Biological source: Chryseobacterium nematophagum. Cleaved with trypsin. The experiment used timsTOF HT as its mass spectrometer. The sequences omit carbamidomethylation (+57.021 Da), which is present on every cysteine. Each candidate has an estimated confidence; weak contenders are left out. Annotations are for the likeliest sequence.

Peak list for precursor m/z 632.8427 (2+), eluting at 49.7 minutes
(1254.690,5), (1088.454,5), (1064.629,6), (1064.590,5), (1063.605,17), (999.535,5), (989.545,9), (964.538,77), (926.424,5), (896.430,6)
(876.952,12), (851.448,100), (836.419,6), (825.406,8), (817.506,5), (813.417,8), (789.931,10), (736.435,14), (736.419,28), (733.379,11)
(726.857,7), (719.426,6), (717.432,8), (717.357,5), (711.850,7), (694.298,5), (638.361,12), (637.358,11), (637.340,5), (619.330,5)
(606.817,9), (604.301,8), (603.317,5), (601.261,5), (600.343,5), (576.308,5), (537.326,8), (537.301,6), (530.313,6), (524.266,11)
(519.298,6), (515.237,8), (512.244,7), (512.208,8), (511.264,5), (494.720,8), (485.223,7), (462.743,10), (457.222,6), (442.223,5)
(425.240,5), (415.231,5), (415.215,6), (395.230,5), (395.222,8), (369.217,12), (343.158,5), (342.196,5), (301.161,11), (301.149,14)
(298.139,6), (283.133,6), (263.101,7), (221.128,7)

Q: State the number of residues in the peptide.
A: A total of 11 residues.

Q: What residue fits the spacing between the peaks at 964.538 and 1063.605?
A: Observed 99.067, residue mass 99.068, matched to valine (V).

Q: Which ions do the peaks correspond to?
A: 395.230 y(3) +FTK, 524.266 y(4) +E, 637.358 y(5) +L, 736.419 y(6) +V, 851.448 y(7) +D, 964.538 y(8) +I, 1063.605 y(9) +V, 301.149 b(3) +SNV, 512.244 b(5)-NH3

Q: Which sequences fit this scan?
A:
  SNVIDVLEFTK, probability 99%

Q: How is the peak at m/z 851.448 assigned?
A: That's y(7) at m/z 851.448, in other words the last 7 residues (DVLEFTK), charge 1+.

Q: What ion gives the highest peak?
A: The peak at m/z 851.448 comes from y(7), that is, the last 7 residues (DVLEFTK), charge 1+.